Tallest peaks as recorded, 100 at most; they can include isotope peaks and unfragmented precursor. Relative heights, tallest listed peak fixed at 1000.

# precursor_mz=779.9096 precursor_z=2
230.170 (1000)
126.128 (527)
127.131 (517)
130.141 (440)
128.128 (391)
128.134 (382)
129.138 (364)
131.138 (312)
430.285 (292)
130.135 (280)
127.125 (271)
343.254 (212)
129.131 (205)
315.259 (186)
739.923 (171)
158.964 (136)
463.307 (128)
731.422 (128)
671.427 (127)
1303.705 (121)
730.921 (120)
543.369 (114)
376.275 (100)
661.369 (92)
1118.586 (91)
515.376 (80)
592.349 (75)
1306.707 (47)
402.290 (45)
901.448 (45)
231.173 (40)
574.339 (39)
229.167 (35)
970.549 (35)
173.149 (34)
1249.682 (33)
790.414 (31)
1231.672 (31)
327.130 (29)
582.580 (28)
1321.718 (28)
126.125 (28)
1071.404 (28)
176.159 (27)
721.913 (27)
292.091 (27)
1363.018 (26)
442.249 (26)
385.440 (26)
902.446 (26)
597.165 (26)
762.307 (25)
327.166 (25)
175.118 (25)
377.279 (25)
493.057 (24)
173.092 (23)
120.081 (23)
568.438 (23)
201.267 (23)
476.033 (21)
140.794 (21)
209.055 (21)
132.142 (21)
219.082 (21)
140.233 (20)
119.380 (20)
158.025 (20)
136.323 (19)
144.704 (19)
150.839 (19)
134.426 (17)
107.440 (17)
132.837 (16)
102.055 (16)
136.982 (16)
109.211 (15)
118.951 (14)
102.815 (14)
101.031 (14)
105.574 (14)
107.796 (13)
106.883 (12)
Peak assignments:
102.06: imm. E
126.13: reporter ion
126.13: reporter ion
127.13: reporter ion
127.13: reporter ion
128.13: reporter ion
128.13: reporter ion
129.13: reporter ion
129.14: reporter ion
130.14: reporter ion
130.14: reporter ion
131.14: reporter ion
132.14: reporter ion M+1
230.17: intact tag
231.17: intact tag M+1
315.26: a1
343.25: b1
376.28: y1
377.28: y1 M+1
402.29: a2
430.29: b2
463.31: y2
515.38: a3
543.37: b3
574.34: y3-H2O
592.35: y3
661.37: y4-H3PO4
671.43: b4
730.92: parent-H3PO4^2
731.42: parent-H3PO4^2 M+1
790.41: y5-H3PO4
1118.59: y8-H3PO4
Potential peptides: {"[TMT6plex]-LSLQES[Phospho]ESK[TMT6plex]": "99%"}
Mods: a TMT 6/10/11-plex tag on the N-terminus, phosphorylation on S6 and a TMT 6/10/11-plex tag on K9; Error: -0.7 ppm; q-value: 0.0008; Source protein: Bromodomain adjacent to zinc finger domain protein 1A (BAZ1A, Q9NRL2); Species: Homo sapiens; Measured neutral mass: 1557.805 Da; Residues whose order the peaks leave open: E5-S6

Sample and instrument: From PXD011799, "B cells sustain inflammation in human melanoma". Source species: Homo sapiens. Conditions of this sample: material: EBV-immortalized B cells (peripheral blood and tumor-associated); extract: TiO2 phosphopeptide enrichment; fraction: 9. The protease here was trypsin. Instrument and fragmentation method: Orbitrap Fusion Lumos, HCD.